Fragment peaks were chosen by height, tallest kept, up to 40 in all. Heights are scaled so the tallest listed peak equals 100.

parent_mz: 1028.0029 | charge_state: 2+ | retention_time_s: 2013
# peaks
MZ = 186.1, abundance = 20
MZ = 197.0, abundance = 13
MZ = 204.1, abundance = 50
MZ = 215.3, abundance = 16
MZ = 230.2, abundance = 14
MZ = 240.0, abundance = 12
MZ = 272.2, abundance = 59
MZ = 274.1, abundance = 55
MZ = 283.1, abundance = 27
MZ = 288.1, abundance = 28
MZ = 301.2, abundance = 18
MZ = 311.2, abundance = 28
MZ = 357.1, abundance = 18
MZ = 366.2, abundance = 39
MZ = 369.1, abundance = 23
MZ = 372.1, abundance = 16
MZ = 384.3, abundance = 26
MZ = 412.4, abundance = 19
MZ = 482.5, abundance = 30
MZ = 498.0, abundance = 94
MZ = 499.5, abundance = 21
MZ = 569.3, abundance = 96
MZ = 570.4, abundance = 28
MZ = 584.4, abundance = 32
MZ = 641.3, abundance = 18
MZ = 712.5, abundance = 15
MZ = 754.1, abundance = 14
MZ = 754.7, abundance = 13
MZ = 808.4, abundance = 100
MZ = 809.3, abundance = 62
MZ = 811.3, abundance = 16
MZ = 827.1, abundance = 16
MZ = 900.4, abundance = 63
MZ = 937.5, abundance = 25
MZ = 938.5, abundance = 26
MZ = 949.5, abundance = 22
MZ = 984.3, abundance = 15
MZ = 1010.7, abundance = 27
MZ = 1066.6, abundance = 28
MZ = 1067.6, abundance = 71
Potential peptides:
* AVSAATTTSAQEEPAAAPEPR | 0.90
Molecular formula: C85H139N25O34
Matched intensity: 39%
Cleavages seen: 5 of 20
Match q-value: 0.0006
Protein's organism: Mus musculus
Precursor neutral mass: 2053.991 Da
Peptide ends: one end was not made by the enzyme
Order not fixed by the main ion series: A1-Q11, P14-A16, A17-E19, P20-R21
Fragment ions:
mz,ion
272.2,y2
569.3,y5
808.4,y8
937.5,y9
1066.6,y10
384.3,y3-NH3
311.2,b4-H2O
584.4,b7-H2O
230.2,a3
301.2,a4
570.4,y5 iso1
809.3,y8 iso1

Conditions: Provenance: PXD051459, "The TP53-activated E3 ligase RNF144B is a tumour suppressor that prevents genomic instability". The biological source of the sample is Mus musculus. Conditions of this sample: material: oncogene-expressing (E1A, HRas G12V) mouse embryonic fibroblasts; genotype: control shRNA (Renilla); medium: DMEM with 10% FBS. The proteins underwent trypsin digestion. Note that the data were acquired on Orbitrap Eclipse with HCD fragmentation. Expect fragment mass errors of up to 0.5 m/z.